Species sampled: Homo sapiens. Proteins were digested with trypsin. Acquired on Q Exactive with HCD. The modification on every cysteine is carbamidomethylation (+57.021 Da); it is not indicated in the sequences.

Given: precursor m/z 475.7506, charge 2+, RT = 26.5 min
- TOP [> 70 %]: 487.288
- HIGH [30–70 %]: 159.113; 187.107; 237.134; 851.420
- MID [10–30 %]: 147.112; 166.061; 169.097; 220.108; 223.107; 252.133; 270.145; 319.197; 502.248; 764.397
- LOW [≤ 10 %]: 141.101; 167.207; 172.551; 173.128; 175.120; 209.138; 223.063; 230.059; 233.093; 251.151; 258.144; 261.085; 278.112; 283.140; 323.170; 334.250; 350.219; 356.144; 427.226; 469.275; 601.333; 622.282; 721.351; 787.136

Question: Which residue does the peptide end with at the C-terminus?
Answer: Lysine, K.

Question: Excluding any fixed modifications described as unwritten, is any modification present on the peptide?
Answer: Negative.

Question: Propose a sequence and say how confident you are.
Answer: VSYNPATAK 0.99

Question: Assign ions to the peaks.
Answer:
* 147.112 = y1
* 159.113 = a2
* 169.097 = b2-H2O
* 187.107 = b2
* 252.133 = int PAT-H2O
* 270.145 = int PAT
* 278.112 = int YN
* 283.140 = int NPA
* 319.197 = y3
* 469.275 = y5-H2O
* 487.288 = y5
* 601.333 = y6
* 764.397 = y7
* 851.420 = y8

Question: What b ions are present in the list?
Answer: b2.